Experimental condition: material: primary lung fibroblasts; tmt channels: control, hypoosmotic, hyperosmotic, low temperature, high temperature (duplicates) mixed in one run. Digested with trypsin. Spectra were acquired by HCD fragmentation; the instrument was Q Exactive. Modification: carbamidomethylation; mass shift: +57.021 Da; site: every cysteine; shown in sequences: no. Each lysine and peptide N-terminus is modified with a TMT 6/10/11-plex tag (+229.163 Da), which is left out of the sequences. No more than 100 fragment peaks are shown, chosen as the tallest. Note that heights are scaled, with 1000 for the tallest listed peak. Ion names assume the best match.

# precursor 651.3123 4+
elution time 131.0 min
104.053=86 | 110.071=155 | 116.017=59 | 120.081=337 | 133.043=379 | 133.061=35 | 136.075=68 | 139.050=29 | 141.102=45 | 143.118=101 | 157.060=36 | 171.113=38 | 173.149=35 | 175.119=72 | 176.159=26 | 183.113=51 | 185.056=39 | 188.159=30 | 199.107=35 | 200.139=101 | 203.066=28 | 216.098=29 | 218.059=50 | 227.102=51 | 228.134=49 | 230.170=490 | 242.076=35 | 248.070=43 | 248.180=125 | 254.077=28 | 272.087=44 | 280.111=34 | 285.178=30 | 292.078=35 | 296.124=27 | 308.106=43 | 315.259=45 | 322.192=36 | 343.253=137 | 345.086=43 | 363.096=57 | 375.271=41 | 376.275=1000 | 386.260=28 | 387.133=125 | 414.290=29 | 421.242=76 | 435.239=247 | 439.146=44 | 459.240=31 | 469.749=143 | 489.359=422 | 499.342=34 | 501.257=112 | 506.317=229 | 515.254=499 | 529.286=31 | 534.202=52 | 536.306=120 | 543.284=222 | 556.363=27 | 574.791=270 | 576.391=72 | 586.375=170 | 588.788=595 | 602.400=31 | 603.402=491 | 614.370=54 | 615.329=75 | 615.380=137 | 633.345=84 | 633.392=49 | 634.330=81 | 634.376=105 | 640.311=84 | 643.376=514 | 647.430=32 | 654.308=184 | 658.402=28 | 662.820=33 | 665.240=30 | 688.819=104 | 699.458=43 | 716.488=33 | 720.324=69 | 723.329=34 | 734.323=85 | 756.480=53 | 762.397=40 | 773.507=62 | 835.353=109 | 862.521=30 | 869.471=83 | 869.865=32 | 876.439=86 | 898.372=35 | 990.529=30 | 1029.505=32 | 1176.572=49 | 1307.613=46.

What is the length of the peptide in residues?
17 amino acid residues.

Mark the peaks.
376.28 -> y1, 489.36 -> y2, 603.40 -> y3, 716.49 -> y4, 773.51 -> y5, 343.25 -> b1, 506.32 -> b2, 643.38 -> b3, 322.19 -> b3++, 869.47 -> b5, 435.24 -> b5++, 1029.51 -> b6, 515.25 -> b6++, 1176.57 -> b7, 588.79 -> b7++, 1307.61 -> b8, 654.31 -> b8++, 734.32 -> b9++, 835.35 -> b11++, 586.38 -> y3-NH3, 699.46 -> y4-NH3, 756.48 -> y5-NH3, 315.26 -> a1, 615.38 -> a3, 143.12 -> internal-GL-CO, 171.11 -> internal-GL, 185.06 -> internal-SD-H2O, 199.11 -> internal-PE-CO, 200.14 -> internal-LN-CO, 203.07 -> internal-SD, 218.06 -> internal-CG, 227.10 -> internal-PE, 228.13 -> internal-LN, 248.07 -> internal-CS, 280.11 -> internal-CF-CO, 292.08 -> internal-MC, 308.11 -> internal-CF, 345.09 -> internal-CSD-H2O, 363.10 -> internal-CSD, 387.13 -> internal-PEC, 439.15 -> internal-CFM, 534.20 -> internal-PECF, 665.24 -> internal-PECFM, 104.05 -> Imm-M, 110.07 -> Imm-H, 120.08 -> Imm-F, 133.04 -> Imm-C(cam), 136.08 -> Imm-Y, 230.17 -> whole tag

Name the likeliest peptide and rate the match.
#1 LYHPECFMCSDCGLNLK (confidence 0.99)

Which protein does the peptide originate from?
PDZ and LIM domain protein 4 (Pdlim4, P70271), residues 273 to 289.

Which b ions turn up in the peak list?
b1, b2, b3, b5, b6, b7, b8, b9 and b11.